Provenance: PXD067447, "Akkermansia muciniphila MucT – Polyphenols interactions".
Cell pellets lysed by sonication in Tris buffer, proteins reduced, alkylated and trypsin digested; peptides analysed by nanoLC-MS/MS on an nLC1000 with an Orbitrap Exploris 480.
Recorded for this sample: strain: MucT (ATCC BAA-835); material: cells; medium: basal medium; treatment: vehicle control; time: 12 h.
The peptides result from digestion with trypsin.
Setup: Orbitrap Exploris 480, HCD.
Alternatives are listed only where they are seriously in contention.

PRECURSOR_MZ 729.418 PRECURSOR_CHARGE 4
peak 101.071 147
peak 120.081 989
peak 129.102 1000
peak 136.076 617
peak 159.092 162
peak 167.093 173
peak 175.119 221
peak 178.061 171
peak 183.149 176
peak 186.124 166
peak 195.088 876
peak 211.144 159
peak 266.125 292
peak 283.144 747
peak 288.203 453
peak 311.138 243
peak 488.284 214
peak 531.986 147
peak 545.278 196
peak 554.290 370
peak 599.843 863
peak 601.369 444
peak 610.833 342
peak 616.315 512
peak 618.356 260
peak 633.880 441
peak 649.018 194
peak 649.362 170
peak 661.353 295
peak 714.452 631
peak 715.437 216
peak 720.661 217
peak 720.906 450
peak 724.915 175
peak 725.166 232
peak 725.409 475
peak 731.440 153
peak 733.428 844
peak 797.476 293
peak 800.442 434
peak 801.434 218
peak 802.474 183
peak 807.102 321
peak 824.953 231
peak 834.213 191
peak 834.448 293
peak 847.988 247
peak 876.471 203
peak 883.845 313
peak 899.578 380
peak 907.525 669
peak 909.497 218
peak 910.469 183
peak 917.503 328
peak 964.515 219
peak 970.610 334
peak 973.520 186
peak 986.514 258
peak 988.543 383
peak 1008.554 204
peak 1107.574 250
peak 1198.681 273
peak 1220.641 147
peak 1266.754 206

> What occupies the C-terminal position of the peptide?
R = arginine.

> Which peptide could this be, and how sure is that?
{"GHAGAMRLLAELTKGAAPAQAGKLLAELR": "99%"}

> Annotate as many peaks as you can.
Q immonium 101.07
a2 167.09
y1 175.12
int(KG) 186.12
b2 195.09
b3 266.13
y2 288.20
y4 488.28
y16+++ 531.99
b11++ 554.29
y5 601.37
b12++ 610.83
y12++ 633.88
b20+++ 649.02
b13++ 661.35
y6 714.45
p-H2O++++ 724.92
p-NH3++++ 725.17
b14++ 725.41
y15++ 733.43
y16++ 797.48
b17++ 824.95
y26+++ 883.85
y8 899.58
y27+++ 907.53
b20-NH3++ 964.52
y9 970.61
b21++ 1008.55
b11 1107.57
y12 1266.75

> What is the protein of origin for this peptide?
Sel1 domain protein repeat-containing protein (Amuc_2163, B2UPU2), residues 251 to 279.

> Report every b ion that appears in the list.
b2, b3, b11, b12, b13, b14, b17, b20 and b21.